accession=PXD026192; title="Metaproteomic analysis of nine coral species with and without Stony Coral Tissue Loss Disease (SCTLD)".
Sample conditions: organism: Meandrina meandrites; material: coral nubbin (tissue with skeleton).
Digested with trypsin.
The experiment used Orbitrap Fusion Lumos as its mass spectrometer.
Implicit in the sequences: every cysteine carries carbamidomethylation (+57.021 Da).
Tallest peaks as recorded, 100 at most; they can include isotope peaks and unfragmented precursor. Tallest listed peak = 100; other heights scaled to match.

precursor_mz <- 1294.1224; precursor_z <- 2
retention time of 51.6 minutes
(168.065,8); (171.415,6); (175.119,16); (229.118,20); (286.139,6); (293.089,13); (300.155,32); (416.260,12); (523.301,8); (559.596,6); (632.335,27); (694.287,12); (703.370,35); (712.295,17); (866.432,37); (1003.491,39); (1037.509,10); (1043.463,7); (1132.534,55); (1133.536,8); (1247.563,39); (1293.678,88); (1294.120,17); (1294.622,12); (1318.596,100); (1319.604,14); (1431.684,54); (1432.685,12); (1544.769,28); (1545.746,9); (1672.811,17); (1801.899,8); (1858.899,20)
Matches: none found